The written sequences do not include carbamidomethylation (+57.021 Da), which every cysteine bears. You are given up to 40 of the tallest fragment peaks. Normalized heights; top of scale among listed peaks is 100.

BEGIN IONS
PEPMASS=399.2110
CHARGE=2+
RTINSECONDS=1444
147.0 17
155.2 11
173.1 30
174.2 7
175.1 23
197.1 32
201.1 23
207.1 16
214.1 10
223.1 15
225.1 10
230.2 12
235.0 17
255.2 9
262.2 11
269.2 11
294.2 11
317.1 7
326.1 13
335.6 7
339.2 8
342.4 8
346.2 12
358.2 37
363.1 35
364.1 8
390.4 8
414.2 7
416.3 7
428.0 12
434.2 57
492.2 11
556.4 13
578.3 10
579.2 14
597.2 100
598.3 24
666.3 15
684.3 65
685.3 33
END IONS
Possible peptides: {"LSYATSR": "99%"}
Mods: none
Chemical formula: C34H56N10O12
Theoretical neutral mass: 796.4079 Da
Intensity explained: 55%
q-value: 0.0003
Source protein: Aminotransferase (HMPREF0389_01442, D6GTK4)
Protein's organism: Filifactor alocis
Measured neutral mass: 796.407 Da
Stretches of unproven order: none
Annotated peaks: a2 at 173.1, y1 at 175.1, b2 at 201.1, y2 at 262.2, b3-H2O or y3-NH3 at 346.2, y3 at 363.1, parent-H2O²⁺ at 390.4, y4-H2O at 416.3, y4 at 434.2, y5 at 597.2, y5+i at 598.3, y6 at 684.3, y6+i at 685.3

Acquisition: The material is from Filifactor alocis. The sample: material: cells; medium: fastidious anaerobe agar; time: 3 days; extract: tryptic digest (PreOmics iST). Protein cleavage by trypsin. The measurements used Orbitrap Fusion as the mass spectrometer and HCD for fragmentation. Low-resolution MS/MS; allow 0.5 m/z on fragment masses.